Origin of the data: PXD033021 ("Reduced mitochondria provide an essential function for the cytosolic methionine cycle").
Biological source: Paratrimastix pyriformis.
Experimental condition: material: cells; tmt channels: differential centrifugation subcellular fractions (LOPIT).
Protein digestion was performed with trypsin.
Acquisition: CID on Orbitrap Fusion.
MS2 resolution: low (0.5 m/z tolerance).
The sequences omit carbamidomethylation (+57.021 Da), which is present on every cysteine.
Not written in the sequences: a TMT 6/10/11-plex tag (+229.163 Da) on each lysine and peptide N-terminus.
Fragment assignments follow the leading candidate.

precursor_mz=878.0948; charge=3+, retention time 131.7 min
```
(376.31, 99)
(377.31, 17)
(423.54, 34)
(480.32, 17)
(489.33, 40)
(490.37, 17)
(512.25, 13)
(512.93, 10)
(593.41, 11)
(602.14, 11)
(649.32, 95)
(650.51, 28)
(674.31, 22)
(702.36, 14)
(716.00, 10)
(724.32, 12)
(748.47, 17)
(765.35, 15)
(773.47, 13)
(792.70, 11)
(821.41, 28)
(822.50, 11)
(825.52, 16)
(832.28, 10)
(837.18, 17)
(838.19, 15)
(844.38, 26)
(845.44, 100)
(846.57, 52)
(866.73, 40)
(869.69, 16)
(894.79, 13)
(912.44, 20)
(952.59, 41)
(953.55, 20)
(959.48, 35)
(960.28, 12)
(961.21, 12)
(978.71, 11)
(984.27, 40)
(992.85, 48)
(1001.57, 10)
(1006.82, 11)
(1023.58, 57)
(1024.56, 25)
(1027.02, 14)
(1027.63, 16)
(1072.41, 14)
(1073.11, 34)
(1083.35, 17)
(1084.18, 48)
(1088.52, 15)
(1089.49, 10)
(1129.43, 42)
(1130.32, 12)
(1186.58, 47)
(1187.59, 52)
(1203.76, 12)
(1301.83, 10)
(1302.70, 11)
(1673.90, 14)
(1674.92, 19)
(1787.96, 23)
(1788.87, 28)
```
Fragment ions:
* 376.31 = y1
* 489.33 = y2
* 649.32 = y3
* 748.47 = y4
* 845.44 = y5
* 423.54 = y5^2+
* 959.48 = y6
* 480.32 = y6^2+
* 1088.52 = y7
* 1203.76 = y8
* 724.32 = y10^2+
* 674.31 = b4
* 821.41 = b5
* 952.59 = b6
* 1023.58 = b7
* 1186.58 = b8
* 1673.90 = b12
* 837.18 = b12^2+
* 894.79 = b13^2+
* 992.85 = b15^2+
* 1072.41 = b16^2+
* 1129.43 = b17^2+
* 1027.63 = y15-H2O^2+
* 377.31 = y1 M+1
* 490.37 = y2 M+1
* 650.51 = y3 M+1
* 822.50 = b5 M+1
* 846.57 = y5 M+1
* 953.55 = b6 M+1
* 1024.56 = b7 M+1
* 1089.49 = y7 M+1
Call: ESDIFMAYDQDENPVCIK
Chance of being right: 99%
Mods: only the fixed ones; Formula: C109[13C]8H180N24[15N]2O38S2; Calculated monoisotopic mass: 2631.2602 Da; Error: +0.9 ppm; Matched intensity: 62%; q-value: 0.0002; Residues the ladder does not order: E1-I4, D9-Q10